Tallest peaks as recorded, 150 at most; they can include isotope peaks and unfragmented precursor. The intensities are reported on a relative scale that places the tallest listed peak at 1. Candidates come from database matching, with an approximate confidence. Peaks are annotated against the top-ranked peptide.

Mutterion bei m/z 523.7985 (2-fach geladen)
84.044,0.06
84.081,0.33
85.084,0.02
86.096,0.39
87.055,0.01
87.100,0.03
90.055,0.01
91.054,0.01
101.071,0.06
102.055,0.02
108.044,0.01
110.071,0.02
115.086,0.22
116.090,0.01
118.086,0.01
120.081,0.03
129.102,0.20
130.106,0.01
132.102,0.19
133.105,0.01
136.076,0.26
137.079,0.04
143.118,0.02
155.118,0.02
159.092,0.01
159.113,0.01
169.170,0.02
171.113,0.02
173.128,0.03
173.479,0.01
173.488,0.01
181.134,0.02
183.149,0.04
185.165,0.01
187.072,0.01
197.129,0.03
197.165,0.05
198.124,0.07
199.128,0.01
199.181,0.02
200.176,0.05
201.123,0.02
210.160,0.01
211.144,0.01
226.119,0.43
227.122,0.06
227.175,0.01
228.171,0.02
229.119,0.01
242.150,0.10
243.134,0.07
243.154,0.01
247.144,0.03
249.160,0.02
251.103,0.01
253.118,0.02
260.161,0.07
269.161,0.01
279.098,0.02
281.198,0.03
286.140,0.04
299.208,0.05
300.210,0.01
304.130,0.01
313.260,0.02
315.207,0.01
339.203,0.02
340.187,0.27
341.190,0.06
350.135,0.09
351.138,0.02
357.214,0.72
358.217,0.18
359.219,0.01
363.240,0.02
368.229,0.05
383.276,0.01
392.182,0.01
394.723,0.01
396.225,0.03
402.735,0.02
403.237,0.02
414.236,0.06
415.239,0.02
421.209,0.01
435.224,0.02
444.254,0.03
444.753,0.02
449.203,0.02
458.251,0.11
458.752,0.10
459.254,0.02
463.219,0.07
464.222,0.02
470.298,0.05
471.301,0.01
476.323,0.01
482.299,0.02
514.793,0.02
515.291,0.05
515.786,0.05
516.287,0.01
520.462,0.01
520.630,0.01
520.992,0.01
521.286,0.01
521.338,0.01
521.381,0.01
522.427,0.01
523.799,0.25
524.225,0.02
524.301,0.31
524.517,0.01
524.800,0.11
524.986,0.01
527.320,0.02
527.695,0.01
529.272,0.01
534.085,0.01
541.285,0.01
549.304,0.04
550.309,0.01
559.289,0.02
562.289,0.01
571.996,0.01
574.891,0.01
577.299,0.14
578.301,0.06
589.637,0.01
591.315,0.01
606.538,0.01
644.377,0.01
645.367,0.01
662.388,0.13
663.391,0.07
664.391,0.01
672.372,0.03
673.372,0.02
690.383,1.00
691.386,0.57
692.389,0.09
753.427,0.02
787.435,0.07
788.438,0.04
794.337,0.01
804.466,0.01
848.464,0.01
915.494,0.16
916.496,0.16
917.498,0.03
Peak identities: imm. Q-NH3 (84.04); imm. K-NH3 (84.08); imm. K-NH3 isotope (85.08); imm. L/I (86.10); imm. L/I isotope (87.10); imm. Q (101.07); y1 (132.10); y1 isotope (133.11); imm. Y (136.08); imm. Y isotope (137.08); internal VA-CO (143.12); internal VA (171.11); internal AD (187.07); internal PQ-CO (198.12); internal PQ-CO isotope (199.13); a2 (200.18); b2-H2O (210.16); b2-NH3 (211.14); internal PQ (226.12); internal PQ isotope (227.12); b2 (228.17); y2-H2O (242.15); y2-NH3 (243.13); y2-H2O isotope (243.15); internal DY-CO (251.10); y2 (260.16); internal DY (279.10); b3-H2O (281.20); internal VAD (286.14); b3 (299.21); b3 isotope (300.21); y3-H2O (339.20); y3-NH3 (340.19); y3-NH3 isotope (341.19); internal ADY (350.14); internal ADY isotope (351.14); y3 (357.21); y3 isotope (358.22); y3 2nd isotope (359.22); internal DYI (392.18); b4-H2O (396.23); b4 (414.24); b4 isotope (415.24); internal VADY (449.20); b8 2+ (458.25); b8 2+ isotope (458.75); b8 2+ 2nd isotope (459.25); internal ADYI (463.22); internal ADYI isotope (464.22); y4 (470.30); y4 isotope (471.30); parent-H2O 2+ (514.79); parent 2+ (523.80); parent 2+ isotope (524.30); parent 2+ 2nd isotope (524.80); a5 (549.30); a5 isotope (550.31); b5-H2O (559.29); b5 (577.30); b5 isotope (578.30); a6 (662.39); a6 isotope (663.39); a6 2nd isotope (664.39); b6-H2O (672.37); b6-H2O isotope (673.37); b6 (690.38); b6 isotope (691.39); b6 2nd isotope (692.39); b7 (787.44); b7 isotope (788.44); b8 (915.49); b8 isotope (916.50); b8 2nd isotope (917.50)
Match: KVADYIPQL
ID confidence: 0.99
Mods: none; Precursor error: +1.6 ppm; Explained intensity: 82%; Bonds covered: 7 of 8; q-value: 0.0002; Source protein: Glutaminase kidney isoform, mitochondrial (GLS, O94925); Protein positions: 245-253; Neutral mass: 1045.582 Da; Residues whose order the peaks leave open: K1-V2

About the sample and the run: The sample was prepared from Homo sapiens. Conditions of this sample: run type: fraction series; strain: SK-N-MC expressing HLA-A*02:01; material: cells; health: Ewing sarcoma; treatment: interferon gamma; dose: 100 IU/mL; time: 24 h; extract: HLA class I peptides (bb7.2 immunoprecipitation); fraction: 3. Undigested sample; no protease applied. Measured on Orbitrap Fusion (HCD).